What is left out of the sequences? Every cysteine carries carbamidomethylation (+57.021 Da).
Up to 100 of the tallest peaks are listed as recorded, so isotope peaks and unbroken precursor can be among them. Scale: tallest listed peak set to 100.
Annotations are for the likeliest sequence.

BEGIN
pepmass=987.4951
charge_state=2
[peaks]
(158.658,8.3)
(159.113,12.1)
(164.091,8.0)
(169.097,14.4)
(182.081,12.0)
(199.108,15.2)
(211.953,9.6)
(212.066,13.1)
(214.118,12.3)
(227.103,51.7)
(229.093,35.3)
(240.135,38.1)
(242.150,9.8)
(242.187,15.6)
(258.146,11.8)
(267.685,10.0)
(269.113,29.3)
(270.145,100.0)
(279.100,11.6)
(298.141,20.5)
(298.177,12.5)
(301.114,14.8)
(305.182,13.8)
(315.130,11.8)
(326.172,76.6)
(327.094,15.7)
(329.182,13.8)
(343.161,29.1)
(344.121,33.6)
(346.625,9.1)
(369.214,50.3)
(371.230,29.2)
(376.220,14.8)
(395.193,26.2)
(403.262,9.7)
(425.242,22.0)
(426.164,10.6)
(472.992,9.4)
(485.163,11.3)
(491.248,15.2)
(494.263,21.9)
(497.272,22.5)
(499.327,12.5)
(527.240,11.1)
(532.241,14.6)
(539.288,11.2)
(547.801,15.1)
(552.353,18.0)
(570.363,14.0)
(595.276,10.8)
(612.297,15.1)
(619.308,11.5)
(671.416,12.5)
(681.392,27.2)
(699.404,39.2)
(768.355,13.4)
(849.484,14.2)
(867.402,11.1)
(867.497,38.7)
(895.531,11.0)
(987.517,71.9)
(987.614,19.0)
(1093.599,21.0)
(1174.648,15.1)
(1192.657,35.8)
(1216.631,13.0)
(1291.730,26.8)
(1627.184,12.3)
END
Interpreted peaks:
182.081	y1
240.135	b2-H2O
258.146	b2
269.113	y2
298.141	internal AEP
301.114	internal NDA
326.172	internal PEV
329.182	internal KAE
344.121	internal NND
371.230	b3
395.193	internal EPAP
425.242	internal PEVV
494.263	internal PAPEV
499.327	b4
539.288	internal PEVVN
552.353	b5-H2O
570.363	b5
681.392	b6-H2O
699.404	b6
849.484	b8-H2O
867.497	b8
1093.599	b10
1174.648	b11-H2O
1192.657	b11
1291.730	b12
Top hit: EKIKAEPAPEVVNNDASY
Probability: 0.99
Calculated mass: 1972.9742 Da
Mass error: +0.7 ppm
Backbone bonds with an ion: 11 of 17
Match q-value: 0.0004
Source protein: Lysozyme-like protein 1 (lys-1, O62415)
Species: Caenorhabditis elegans

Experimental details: Sample species: Caenorhabditis elegans. Experimental condition: strain: syp-4::ha(ie29); gfp::cosa-1(meIs8); genotype: HA-tagged SYP-4, GFP-tagged COSA-1; material: meiotic nuclei from germline; time: young adult (48 hours after L1); medium: peptone-enriched nematode growth medium with E. coli OP50; treatment: bait: anti-HA antibody (SYP-4::HA); extract: anti-HA immunoprecipitation, in-gel digestion. Proteolysis: chymotrypsin.